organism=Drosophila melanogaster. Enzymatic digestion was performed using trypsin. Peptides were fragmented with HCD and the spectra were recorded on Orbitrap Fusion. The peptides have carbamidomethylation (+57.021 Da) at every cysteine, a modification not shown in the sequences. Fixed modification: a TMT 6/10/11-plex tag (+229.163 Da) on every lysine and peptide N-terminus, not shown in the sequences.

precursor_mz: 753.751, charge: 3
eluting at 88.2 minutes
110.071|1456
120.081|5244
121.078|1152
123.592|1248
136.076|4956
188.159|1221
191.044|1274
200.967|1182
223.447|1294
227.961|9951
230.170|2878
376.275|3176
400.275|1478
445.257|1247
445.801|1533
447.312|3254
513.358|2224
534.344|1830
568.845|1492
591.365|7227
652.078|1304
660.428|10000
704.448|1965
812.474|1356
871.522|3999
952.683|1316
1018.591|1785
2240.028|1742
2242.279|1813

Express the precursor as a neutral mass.
2258.231 Da, the result of (m/z minus 1.00728) times 3.

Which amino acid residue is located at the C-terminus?
Lysine (K).

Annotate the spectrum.
376.275 = y1 +K | 447.312 = y2 +A | 534.344 = y3 +S | 591.365 = y4 +G | 704.448 = y5 +L | 400.275 = b2 +GL | 513.358 = b3 +I | 660.428 = b4 +F | 871.522 = b7 +PGG | 1018.591 = b8 +F | 120.081 = immonium F | 136.076 = immonium Y | 230.170 = cleaved tag

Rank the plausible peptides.
- GLIFPGGFSYADTLGSAK (99%)

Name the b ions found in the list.
b2, b3, b4, b7 and b8.

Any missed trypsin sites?
None.

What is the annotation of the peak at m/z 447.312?
The peak at m/z 447.312 is the ion y2, which here means the last 2 residues (AK), charge 1+.